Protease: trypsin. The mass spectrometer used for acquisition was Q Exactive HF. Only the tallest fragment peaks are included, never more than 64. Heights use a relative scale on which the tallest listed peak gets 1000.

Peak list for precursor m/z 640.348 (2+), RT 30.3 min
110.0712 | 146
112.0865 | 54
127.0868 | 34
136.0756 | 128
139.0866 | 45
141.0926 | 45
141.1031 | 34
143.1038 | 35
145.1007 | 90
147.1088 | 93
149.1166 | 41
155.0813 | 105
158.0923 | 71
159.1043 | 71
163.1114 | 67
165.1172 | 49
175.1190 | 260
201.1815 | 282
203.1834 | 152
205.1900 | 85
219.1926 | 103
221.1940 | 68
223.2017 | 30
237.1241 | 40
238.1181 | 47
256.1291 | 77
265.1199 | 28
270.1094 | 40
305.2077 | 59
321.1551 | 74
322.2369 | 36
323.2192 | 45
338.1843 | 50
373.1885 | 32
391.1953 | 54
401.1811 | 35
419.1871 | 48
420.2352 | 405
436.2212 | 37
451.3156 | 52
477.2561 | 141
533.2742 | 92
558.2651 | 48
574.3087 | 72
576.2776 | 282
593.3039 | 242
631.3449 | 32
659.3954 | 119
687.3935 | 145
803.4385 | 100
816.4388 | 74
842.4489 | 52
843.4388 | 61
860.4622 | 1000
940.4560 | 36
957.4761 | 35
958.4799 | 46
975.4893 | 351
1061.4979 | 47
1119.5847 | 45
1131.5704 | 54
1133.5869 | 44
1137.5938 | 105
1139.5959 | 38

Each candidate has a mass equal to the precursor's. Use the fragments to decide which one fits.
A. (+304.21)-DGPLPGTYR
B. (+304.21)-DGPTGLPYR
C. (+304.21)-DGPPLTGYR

A, that is, (+304.21)-DGPLPGTYR.

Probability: 99%
Assigned peaks: imm. R-17 (112.09), internal-GP-28 (127.09), imm. Y (136.08), internal-GP (155.08), y1-17 (158.09), y1 (175.12), internal-TY-28 (237.12), internal-PGT-18 (238.12), internal-PGT (256.13), internal-TY (265.12), y2-17 (321.16), y2 (338.18), b1 (420.24), b2 (477.26), b3 (574.31), y5-17 (576.28), y5 (593.30), precursor-18(2+) (631.34), b4 (687.39), y7 (803.44), y8-18 (842.45), y8-17 (843.44), y8 (860.46)